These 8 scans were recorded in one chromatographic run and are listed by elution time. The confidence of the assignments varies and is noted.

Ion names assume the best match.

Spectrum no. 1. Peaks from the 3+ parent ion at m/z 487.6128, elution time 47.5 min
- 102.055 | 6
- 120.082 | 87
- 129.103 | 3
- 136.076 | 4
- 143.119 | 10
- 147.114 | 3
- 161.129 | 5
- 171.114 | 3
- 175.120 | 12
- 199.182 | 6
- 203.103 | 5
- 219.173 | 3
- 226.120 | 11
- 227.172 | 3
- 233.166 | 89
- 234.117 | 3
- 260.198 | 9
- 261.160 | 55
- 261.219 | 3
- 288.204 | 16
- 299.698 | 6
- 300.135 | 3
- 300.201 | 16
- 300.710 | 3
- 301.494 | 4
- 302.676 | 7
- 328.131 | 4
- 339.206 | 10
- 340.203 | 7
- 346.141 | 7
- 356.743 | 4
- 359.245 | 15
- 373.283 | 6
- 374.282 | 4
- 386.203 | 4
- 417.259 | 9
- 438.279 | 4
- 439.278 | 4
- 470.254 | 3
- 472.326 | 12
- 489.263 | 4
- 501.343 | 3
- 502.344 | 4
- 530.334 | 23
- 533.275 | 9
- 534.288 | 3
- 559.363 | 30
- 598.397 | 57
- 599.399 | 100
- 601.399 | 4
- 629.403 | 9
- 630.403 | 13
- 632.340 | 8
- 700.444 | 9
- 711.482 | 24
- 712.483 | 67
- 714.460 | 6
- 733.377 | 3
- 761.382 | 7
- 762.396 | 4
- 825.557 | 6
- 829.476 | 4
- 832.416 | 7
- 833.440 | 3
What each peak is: [(175.120, "y1"), (288.204, "y2"), (530.334, "y4"), (629.403, "y5"), (700.444, "y6"), (829.476, "y7"), (386.203, "b4"), (533.275, "b5"), (632.340, "b6"), (761.382, "b7"), (832.416, "b8"), (226.120, "b3-NH3"), (102.055, "immonium E"), (120.082, "immonium F")]
Proposed peptides: {"GGKE[+14.0157]FVEAVLELR": "50%", "GGK[+14.0157]EFVEAVLELR": "40%"}
Same sequence; the site is what is uncertain.
Taxon: Homo sapiens

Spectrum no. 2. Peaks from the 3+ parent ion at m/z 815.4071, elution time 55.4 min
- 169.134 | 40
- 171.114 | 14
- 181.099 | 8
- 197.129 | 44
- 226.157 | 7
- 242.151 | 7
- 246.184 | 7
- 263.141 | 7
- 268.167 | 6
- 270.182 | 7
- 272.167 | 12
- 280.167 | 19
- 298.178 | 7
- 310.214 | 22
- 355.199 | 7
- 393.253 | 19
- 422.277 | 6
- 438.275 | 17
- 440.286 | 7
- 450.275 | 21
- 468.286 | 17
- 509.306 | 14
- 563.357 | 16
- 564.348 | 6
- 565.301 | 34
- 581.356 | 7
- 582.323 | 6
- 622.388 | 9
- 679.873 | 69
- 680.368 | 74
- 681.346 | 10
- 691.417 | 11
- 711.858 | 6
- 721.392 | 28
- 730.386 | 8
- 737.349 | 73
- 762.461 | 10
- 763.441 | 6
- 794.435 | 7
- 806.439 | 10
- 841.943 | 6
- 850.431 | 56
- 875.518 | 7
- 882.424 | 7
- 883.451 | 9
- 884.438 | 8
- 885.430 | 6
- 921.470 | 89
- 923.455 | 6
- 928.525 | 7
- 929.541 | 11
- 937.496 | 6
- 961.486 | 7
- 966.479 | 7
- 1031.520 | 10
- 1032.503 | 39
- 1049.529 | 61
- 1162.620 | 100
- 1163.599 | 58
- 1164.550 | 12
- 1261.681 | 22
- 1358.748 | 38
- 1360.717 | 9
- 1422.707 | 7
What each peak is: none made
Proposed peptides: no confident match

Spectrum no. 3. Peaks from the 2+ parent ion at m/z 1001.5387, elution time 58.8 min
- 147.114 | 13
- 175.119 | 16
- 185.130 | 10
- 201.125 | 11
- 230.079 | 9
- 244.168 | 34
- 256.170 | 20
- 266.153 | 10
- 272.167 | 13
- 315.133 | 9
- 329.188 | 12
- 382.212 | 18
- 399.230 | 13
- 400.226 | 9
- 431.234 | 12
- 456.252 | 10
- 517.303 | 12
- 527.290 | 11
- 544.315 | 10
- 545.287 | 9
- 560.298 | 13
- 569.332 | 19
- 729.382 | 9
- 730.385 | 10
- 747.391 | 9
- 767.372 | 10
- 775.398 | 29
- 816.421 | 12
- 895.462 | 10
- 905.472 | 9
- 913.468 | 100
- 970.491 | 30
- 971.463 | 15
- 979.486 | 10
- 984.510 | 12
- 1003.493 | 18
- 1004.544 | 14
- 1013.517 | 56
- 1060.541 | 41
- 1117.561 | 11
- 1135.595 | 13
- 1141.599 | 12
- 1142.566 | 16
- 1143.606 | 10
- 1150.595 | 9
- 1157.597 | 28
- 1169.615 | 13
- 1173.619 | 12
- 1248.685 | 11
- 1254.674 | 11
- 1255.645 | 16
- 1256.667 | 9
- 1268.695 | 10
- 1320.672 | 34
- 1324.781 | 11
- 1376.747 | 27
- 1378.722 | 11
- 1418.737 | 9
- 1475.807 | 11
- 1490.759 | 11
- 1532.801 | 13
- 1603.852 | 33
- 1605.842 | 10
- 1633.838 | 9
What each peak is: [(175.119, "y1"), (775.398, "y7"), (1060.541, "y10"), (1157.597, "y11"), (1320.672, "y12"), (1490.759, "y14"), (1603.852, "y15"), (185.130, "b2"), (256.170, "b3"), (399.230, "b4"), (569.332, "b6"), (971.463, "y9-H2O"), (431.234, "int GIYP")]
Proposed peptides: {"AIAE[+14.0157]LGIYPAVDPLDSTSR": "90%"}
Molecular formula: C89H144N22O30; Matched intensity: 27%; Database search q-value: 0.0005; Taxon: Homo sapiens

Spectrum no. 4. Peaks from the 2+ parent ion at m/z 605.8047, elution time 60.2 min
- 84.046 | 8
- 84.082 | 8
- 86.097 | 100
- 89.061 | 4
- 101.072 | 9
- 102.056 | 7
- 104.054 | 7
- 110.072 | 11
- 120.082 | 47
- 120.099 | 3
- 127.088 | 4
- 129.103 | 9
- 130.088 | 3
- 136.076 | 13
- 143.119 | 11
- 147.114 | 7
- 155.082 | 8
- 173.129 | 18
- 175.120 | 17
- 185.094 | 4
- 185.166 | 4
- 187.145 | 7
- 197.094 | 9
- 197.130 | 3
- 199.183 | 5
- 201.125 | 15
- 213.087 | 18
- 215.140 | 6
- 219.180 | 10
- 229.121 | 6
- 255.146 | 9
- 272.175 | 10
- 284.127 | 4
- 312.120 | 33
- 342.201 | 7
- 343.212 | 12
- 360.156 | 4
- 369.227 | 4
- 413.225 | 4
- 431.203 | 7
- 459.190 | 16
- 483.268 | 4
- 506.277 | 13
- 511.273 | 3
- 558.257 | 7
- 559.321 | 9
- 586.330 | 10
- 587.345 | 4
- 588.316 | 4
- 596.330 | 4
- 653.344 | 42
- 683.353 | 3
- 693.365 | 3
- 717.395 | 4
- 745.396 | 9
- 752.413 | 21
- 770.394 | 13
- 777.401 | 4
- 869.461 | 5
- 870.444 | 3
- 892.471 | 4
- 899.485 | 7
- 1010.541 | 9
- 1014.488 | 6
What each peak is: [(175.120, "y1"), (272.175, "y2"), (343.212, "y3"), (506.277, "y4"), (653.344, "y5"), (752.413, "y6"), (899.485, "y7"), (197.094, "b2"), (312.120, "b3"), (459.190, "b4"), (558.257, "b5"), (255.146, "y2-NH3"), (284.127, "a3"), (360.156, "int PDF"), (120.082, "immonium F"), (136.076, "immonium Y")]
Proposed peptides: {"[+27.9949]-APDFVFYAPR": "90%"}
Molecular formula: C59H79N13O15; Matched intensity: 39%; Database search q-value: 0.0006

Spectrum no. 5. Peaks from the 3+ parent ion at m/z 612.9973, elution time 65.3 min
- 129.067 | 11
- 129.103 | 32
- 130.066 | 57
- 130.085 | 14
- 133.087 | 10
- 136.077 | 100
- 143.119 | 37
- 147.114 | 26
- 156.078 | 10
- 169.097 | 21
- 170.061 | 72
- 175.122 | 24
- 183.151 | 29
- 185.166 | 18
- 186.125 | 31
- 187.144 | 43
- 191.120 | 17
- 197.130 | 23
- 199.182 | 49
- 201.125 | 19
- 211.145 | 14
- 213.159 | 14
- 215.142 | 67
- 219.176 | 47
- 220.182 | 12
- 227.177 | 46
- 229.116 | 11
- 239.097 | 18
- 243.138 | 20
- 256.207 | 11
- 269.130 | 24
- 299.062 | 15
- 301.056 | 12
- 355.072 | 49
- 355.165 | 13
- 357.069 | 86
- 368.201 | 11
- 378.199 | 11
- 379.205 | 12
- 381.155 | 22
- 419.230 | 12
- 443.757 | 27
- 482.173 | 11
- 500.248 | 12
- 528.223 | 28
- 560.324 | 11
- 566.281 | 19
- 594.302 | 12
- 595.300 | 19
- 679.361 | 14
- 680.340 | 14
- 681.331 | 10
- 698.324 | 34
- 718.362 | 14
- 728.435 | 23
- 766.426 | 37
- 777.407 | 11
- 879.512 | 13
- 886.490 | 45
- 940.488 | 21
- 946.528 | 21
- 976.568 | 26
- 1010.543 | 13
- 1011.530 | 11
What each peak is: [(147.114, "y1"), (766.426, "y6"), (879.512, "y7"), (976.568, "y8"), (381.155, "b3"), (528.223, "b4"), (698.324, "b6"), (129.103, "y1-H2O"), (130.085, "y1-NH3"), (130.066, "y2-NH3++"), (378.199, "int TLY"), (136.077, "immonium Y")]
Proposed peptides: {"[+27.9949]-HSQFIGYPITLYLEK": "75%", "[+27.9949]-HSQFLGYPITLYLEK": "10%"}
Mass alone cannot separate the I and L versions.

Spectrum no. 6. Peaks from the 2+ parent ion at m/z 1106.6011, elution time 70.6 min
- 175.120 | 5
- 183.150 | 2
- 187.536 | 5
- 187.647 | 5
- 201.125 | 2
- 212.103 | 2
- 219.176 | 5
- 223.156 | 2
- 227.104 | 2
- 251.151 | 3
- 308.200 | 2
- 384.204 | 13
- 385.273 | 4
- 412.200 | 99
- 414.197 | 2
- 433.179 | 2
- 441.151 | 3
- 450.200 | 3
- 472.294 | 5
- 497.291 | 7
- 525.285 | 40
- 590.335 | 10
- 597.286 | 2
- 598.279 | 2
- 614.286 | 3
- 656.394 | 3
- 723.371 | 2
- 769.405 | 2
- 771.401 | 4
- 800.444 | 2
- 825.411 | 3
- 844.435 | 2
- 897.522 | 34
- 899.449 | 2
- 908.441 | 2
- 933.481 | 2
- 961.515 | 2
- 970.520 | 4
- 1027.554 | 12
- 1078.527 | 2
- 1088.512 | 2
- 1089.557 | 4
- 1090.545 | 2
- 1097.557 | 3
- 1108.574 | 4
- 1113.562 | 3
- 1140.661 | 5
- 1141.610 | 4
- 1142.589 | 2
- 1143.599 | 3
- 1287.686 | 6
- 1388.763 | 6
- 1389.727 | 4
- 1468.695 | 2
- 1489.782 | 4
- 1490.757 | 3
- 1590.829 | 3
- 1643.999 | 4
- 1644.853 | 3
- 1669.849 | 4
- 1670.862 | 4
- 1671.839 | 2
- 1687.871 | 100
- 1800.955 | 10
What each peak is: [(175.120, "y1"), (656.394, "y6"), (970.520, "y9"), (1027.554, "y10"), (1287.686, "y12"), (1388.763, "y13"), (1489.782, "y14"), (1590.829, "y15"), (1687.871, "y16"), (844.435, "y16++"), (1800.955, "y17"), (412.200, "b3"), (525.285, "b4"), (723.371, "b6"), (1669.849, "y16-H2O"), (1670.862, "y16-NH3"), (384.204, "a3"), (1097.557, "precursor-H2O++")]
Proposed peptides: {"[+27.9949]-VFHLPTTTFIGGQESALPLR": "40%"}

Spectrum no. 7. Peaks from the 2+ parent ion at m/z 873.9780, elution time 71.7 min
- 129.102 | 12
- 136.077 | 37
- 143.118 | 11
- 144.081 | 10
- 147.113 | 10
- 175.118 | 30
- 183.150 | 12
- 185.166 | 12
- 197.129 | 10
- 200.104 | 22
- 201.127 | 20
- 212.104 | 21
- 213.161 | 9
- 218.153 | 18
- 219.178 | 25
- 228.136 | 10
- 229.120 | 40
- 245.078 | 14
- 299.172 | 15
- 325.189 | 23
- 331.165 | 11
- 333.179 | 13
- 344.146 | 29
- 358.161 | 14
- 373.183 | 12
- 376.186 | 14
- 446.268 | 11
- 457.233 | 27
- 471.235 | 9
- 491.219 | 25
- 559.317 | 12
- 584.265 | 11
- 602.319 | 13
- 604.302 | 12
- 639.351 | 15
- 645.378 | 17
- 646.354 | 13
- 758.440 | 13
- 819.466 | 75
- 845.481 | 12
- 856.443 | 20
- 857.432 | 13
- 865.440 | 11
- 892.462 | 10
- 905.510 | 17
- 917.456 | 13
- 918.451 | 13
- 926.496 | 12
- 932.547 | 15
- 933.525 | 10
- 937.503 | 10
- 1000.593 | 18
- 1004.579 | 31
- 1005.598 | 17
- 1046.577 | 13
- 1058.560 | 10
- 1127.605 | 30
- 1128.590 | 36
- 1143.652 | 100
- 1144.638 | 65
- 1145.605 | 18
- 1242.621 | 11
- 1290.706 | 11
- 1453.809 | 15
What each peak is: none made
Proposed peptides: no peptide assigned

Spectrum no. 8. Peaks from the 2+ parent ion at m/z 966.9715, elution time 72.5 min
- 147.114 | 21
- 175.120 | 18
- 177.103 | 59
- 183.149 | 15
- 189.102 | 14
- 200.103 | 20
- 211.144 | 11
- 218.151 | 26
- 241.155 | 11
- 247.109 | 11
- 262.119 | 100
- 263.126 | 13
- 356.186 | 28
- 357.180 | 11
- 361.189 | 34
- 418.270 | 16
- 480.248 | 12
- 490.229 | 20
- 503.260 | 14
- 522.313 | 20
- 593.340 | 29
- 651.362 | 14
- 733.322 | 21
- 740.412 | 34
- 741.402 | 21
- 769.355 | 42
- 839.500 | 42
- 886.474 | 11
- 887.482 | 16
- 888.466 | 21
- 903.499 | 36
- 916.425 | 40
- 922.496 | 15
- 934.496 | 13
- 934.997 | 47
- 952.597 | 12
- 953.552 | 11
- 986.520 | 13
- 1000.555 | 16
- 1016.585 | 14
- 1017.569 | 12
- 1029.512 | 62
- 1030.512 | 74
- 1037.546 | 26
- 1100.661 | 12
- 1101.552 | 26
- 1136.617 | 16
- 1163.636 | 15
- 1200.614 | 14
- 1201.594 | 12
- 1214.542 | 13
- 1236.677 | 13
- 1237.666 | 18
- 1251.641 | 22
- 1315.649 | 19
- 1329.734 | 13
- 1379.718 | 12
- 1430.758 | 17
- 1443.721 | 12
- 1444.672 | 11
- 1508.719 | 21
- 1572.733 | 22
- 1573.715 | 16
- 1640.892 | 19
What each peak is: [(175.120, "y1"), (522.313, "y4"), (593.340, "y5"), (740.412, "y6"), (986.520, "y8"), (1101.552, "y9"), (1200.614, "y10"), (1315.649, "y11"), (1443.721, "y12"), (1572.733, "y13"), (262.119, "b2"), (361.189, "b3"), (490.229, "b4"), (733.322, "b6"), (1037.546, "y9-CH4SO"), (1136.617, "y10-CH4SO"), (1251.641, "y11-CH4SO"), (177.103, "a1"), (357.180, "int VEQ")]
Proposed peptides: {"[+57.0215]-FGVEQDVDM[+15.9949]VFASFIR": "75%"}

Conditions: The specimen is from Homo sapiens. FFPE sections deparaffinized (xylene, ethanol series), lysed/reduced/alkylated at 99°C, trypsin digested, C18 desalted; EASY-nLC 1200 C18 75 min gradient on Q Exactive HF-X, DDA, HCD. The sample: material: kidney biopsy, formalin-fixed paraffin-embedded; clinical group: focal segmental glomerulosclerosis (children). Digestion enzyme: trypsin. Dissociation method: HCD.